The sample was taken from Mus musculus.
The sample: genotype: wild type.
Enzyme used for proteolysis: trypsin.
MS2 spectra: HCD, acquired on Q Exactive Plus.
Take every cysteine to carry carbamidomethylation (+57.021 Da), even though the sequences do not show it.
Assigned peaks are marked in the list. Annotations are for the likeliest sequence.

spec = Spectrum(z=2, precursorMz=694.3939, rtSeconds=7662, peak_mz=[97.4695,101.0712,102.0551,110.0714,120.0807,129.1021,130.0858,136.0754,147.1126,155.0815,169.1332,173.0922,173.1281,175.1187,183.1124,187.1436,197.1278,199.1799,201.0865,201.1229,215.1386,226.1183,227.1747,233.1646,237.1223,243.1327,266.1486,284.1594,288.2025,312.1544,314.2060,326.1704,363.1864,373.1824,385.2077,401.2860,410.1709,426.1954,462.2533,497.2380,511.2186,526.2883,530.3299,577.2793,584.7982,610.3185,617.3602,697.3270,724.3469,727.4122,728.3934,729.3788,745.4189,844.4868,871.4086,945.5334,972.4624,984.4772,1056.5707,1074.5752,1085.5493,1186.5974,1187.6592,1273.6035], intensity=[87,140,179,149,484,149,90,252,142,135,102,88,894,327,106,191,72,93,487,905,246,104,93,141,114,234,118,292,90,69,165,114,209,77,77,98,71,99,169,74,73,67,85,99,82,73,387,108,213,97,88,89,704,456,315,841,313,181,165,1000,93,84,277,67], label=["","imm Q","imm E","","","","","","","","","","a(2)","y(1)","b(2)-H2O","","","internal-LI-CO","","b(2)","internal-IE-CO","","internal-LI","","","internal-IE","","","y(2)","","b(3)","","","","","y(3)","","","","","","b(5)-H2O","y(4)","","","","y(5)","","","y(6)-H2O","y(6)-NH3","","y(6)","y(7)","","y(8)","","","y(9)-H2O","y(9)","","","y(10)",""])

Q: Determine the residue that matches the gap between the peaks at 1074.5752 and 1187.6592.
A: Delta = 113.0840; match: leucine or isoleucine (L/I) (residue mass 113.0841).

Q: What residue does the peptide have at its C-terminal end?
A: R, that is, arginine.

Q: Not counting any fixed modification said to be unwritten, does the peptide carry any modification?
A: Negative.

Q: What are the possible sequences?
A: SLIETVQSEIIR
Confidence: 99%

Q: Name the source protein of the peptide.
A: Mitochondrial outer membrane protein SLC25A46 (Slc25a46, Q9CQS4), residues 220 to 231.

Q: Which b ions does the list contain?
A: b2 and b3.

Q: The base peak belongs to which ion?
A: The identity of the m/z 1074.5752 peak is y(9): the last 9 residues (ETVQSEIIR), charge 1+.

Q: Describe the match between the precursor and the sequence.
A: theoretical_mz=694.3932; error=+1.0 ppm.